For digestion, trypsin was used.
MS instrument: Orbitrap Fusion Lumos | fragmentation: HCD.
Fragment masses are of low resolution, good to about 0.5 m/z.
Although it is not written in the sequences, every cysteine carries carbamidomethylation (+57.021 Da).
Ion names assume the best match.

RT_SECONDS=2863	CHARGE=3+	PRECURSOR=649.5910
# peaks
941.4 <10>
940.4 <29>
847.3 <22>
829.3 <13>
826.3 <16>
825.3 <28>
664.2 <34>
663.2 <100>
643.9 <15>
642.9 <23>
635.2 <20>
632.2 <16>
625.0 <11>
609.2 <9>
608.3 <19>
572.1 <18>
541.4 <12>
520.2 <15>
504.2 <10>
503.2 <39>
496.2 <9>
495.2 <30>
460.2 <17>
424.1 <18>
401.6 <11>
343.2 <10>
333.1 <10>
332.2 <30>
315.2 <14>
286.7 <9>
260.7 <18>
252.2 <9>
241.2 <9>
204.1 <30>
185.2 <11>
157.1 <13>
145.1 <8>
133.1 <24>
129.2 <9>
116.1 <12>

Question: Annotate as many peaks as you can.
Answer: 204.1 y2+ +GK, 332.2 y3+ +Q, 495.2 y4+ +Y, 608.3 y5+ +L, 825.3 y7+ +GC, 940.4 y8+ +D, 642.9 y11++ +PSC, 343.2 b3+ +RDA, 503.2 b4+ +C, 252.2 b4++, 663.2 b5+ +C, 847.3 b7+ +PS, 424.1 b7++, 635.2 a5+, 129.2 a1+ or y1-H2O+, 315.2 a3+ or y3-NH3+, 829.3 b7-H2O+ or y14-H2O++, 496.2 y4+ isotope, 609.2 y5+ isotope, 664.2 b5+ isotope, 826.3 y7+ isotope, 941.4 y8+ isotope

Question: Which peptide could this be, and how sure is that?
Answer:
#1 RDACCPSCDGCLYQGK [99%]

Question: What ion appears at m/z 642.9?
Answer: You are looking at y11++ at m/z 642.9, which corresponds to the last 11 residues (PSCDGCLYQGK), charge 2+.

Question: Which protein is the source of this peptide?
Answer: Kielin/chordin-like protein (Kcp, Q3U492), residues 716 to 731.